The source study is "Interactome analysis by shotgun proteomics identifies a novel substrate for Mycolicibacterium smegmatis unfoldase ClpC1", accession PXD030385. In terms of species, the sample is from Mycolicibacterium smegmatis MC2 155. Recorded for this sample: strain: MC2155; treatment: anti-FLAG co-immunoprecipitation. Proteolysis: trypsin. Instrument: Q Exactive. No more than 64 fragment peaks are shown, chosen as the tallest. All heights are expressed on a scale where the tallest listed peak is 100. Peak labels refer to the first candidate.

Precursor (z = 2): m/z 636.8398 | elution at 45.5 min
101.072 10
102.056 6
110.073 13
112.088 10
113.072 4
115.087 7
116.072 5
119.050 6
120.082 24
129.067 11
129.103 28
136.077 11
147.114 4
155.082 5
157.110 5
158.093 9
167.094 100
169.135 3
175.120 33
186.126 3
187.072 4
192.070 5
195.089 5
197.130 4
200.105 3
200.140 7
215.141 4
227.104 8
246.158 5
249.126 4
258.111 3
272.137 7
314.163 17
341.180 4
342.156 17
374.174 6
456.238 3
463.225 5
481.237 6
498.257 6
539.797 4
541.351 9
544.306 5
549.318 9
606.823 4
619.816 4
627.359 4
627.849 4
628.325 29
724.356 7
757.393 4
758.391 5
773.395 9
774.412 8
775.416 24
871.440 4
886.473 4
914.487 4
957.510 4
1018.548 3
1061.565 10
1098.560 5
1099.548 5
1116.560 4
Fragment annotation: 175.120 is y1+, 549.318 is y4+, 775.416 is y6+, 539.797 is y8++, 195.089 is b1+, 342.156 is b2+, 498.257 is b3+, 724.356 is b5+, 1098.560 is b8+, 157.110 is y1-H2O+, 158.093 is y1-NH3+, 272.137 is y2-NH3+, 758.391 is y6-NH3+, 914.487 is y7-NH3+, 1061.565 is y8-NH3+, 481.237 is b3-NH3+, 167.094 is a1+, 314.163 is a2+, 628.325 is prec-NH3++, 227.104 is internal PE, 374.174 is internal PEF, 102.056 is imm. E, 110.073 is imm. H, 112.088 is imm. R-NH3, 120.082 is imm. F
Candidate: [Carbamidomethyl]-HFRPEFLNR [probable]
Elemental formula: C58H85N19O14 | Monoisotopic mass: 1271.6523 Da | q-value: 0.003 | From protein: ATP-dependent Clp protease ATP-binding subunit ClpC1 (clpC1, A0R574) | Position in protein: 704-712 | Neutral mass: 1271.665 Da